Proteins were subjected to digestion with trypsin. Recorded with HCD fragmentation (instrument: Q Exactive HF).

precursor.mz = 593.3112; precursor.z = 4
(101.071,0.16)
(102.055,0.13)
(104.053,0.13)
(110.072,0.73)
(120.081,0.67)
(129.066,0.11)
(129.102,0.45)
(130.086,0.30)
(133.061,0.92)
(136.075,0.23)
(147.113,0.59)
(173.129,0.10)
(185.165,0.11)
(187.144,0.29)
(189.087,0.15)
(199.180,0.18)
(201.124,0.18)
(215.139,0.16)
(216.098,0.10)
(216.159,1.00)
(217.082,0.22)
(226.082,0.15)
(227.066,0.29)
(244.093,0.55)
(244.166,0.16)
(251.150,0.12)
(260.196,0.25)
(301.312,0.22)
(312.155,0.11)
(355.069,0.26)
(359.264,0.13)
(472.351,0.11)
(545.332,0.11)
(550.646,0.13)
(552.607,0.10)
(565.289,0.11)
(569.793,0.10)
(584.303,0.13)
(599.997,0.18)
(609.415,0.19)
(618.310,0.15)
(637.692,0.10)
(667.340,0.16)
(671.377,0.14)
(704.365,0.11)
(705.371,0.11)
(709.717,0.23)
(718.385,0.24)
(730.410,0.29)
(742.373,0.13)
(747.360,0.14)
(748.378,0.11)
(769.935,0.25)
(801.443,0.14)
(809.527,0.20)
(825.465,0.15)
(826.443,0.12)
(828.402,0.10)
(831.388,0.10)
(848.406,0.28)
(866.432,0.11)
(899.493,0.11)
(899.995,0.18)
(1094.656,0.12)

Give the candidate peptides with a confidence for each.
DQDTLMQHGIHDGLTVHLVIK
Est. probability: 0.99

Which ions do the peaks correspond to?
imm(Q) (101.071); imm(M) (104.053); imm(H) (110.072); y(1)-18 (129.102); y(1)-17 (130.086); y(1) (147.113); a(2) (216.098); b(2)-18 (226.082); b(2)-17 (227.066); b(2) (244.093); y(2) (260.196); y(3) (359.264); y(4) (472.351); y(16)^3 (599.997); y(5) (609.415); y(17)^3 (637.692); y(18)^3 (671.377); y(19)^3 (709.717); y(14)^2 (769.935); y(7) (809.527); y(15)-17^2 (825.465); y(16)^2 (899.493); y(16)^2 13C (899.995); y(10) (1094.656)

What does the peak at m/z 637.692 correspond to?
The ion at m/z 637.692 is y(17)^3, corresponding to the last 17 residues (LMQHGIHDGLTVHLVIK), charge 3+.

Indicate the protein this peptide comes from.
Ubiquilin-2 (Ubqln2, Q9QZM0), residues 83 to 103.

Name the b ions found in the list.
b2.

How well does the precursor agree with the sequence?
Calc. m/z 593.3113, error -0.2 ppm.